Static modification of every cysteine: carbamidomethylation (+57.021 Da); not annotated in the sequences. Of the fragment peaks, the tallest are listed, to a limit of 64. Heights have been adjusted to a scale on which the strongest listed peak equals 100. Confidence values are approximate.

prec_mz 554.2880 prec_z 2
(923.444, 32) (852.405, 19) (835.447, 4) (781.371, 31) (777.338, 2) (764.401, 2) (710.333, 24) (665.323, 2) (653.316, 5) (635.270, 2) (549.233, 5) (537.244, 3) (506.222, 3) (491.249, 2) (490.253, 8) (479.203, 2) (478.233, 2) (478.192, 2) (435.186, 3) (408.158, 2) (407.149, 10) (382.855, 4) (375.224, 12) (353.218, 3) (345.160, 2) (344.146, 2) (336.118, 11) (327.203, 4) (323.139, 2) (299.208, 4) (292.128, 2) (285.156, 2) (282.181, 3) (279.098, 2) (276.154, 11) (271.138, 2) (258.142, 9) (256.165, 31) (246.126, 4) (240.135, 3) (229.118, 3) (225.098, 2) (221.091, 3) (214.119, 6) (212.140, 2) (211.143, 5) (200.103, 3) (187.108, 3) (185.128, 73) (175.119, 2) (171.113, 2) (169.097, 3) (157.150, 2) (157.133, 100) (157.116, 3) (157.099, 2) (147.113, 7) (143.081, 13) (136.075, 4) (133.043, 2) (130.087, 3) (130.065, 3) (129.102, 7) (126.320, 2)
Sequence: ALAAAGYDVEK
Conf.: 0.99
Molecular formula: C49H78N12O17
Calculated mass: 1106.5608 Da
Precursor mass error: +0.6 ppm
Matched intensity: 82%
Backbone bonds with an ion: 9 of 10
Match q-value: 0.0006
What each peak is: 147.113 is y1+, 276.154 is y2+, 375.224 is y3+, 490.253 is y4+, 653.316 is y5+, 710.333 is y6+, 781.371 is y7+, 852.405 is y8+, 923.444 is y9+, 185.128 is b2+, 256.165 is b3+, 327.203 is b4+, 129.102 is y1-H2O+, 130.087 is y1-NH3+, 258.142 is y2-H2O+, 157.133 is a2+, 299.208 is a4+, 143.081 is AA internal, 200.103 is AAG internal, 214.119 is AAA internal, 221.091 is GY internal, 229.118 is VE internal, 271.138 is AAAG internal, 279.098 is YD internal, 292.128 is AGY internal, 336.118 is GYD internal, 344.146 is DVE internal, 435.186 is GYDV internal, 136.075 is immonium Y

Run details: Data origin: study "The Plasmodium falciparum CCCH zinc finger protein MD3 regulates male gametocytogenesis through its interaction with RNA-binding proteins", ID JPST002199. Recorded for this sample: organism: Plasmodium falciparum. The digestion used trypsin. Fragmentation: HCD.